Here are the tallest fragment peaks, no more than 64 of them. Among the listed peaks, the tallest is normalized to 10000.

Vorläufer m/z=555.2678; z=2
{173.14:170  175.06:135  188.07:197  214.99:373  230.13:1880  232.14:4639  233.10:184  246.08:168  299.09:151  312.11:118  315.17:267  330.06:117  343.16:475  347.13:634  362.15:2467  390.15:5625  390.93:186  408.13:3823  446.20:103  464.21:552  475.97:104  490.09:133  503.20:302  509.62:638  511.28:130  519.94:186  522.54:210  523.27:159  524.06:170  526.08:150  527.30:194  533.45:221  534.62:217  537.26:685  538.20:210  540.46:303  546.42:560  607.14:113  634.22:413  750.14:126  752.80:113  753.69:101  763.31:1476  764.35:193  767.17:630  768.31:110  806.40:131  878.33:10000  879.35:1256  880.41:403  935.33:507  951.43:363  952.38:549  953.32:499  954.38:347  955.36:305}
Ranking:
#1 [TMT6plex]-IC[Carbamidomethyl]MEDGR [99%]
Chemical formula: C41[13C]4H77N12[15N]O15S2 | Calculated mass: 1108.5208 Da | Mass error: +0.2 ppm | Intensity explained: 49% | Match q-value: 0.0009 | Source protein: Sushi repeat-containing protein SRPX2 (Srpx2, Q8R054) | Protein positions: 165-171 | Measured neutral mass: 1108.521 Da | Residues whose order the peaks leave open: none
Annotated peaks: y1 = 175.06 | y2-NH3 = 214.99 | y2 = 232.14 | a1 = 315.17 | b1 = 343.16 | y3 = 347.13 | b2 = 503.20 | precursor-H2O^2 = 546.42 | b3 = 634.22 | b4 = 763.31 | b4 M+1 = 764.35 | y6 = 767.17 | y6 M+1 = 768.31 | b5 = 878.33 | b5 M+1 = 879.35 | b6 = 935.33

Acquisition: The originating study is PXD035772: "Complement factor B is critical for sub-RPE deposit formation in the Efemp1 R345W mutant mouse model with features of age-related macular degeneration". The sample derives from Mus musculus. Proteins were proteolysed with trypsin. Fragmentation was carried out by CID, with Orbitrap Fusion Lumos as the instrument. Fragment tolerance: 0.5 m/z.